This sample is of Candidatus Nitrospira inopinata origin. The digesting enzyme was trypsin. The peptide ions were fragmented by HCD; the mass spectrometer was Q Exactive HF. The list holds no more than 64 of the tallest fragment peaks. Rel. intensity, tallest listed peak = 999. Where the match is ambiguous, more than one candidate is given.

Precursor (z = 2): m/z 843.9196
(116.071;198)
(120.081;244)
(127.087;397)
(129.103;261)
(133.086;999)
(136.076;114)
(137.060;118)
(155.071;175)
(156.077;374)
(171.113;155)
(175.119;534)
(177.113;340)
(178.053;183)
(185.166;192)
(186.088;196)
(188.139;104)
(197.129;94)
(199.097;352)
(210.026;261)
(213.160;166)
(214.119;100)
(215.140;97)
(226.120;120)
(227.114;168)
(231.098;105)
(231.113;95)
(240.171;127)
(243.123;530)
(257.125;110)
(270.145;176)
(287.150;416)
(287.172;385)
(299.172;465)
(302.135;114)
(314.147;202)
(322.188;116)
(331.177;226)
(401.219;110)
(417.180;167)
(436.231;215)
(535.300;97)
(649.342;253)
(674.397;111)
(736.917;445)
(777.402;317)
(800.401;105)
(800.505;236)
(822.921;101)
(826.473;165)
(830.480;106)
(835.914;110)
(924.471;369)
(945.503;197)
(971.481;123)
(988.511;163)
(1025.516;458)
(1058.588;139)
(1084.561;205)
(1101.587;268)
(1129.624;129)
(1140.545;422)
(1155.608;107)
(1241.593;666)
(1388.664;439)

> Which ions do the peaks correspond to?
| m/z | ion |
|---|---|
| 120.08 | imm. F |
| 171.11 | b2 |
| 175.12 | y1 |
| 299.17 | b3 |
| 322.19 | y2 |
| 436.23 | y3 |
| 535.30 | y4 |
| 649.34 | y5 |
| 777.40 | y6 |
| 924.47 | y7 |
| 1025.52 | y8 |
| 1140.55 | y9 |
| 1241.59 | y10 |
| 1388.66 | y11 |

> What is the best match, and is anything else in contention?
{"IGQFTDTFQNVNFR": "very high, 99%"}